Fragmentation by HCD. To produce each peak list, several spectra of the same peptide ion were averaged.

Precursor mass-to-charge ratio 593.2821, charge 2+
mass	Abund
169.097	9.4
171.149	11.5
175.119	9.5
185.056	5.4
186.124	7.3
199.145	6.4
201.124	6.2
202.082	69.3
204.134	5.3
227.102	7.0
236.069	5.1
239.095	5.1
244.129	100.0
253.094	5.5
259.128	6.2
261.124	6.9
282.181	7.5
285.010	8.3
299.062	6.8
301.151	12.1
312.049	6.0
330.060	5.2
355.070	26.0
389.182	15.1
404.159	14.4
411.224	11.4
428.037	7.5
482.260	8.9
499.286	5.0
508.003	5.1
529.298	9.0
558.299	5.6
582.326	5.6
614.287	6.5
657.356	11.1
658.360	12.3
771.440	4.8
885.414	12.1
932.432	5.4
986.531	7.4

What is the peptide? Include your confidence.
SNVPALEAC[Carbamidomethyl]PQ
Reliability: 99%
Other contenders: none close

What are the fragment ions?
169.097: internal-PA
185.056: b2-NH3
202.082: b2
227.102: y2-NH3
244.129: y2
282.181: internal-PAL
301.151: b3
404.159: y3
411.224: internal-PALE
482.260: internal-PALEA
582.326: b6
885.414: y8

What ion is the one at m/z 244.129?
The identity of the m/z 244.129 peak is y2: the last 2 residues (PQ), charge 1+.

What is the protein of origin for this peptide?
Small ribosomal subunit protein uS12 (rpsL, P0A7S3), residues 19 to 29.

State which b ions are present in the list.
b2, b3 and b6.

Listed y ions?
y2, y3 and y8.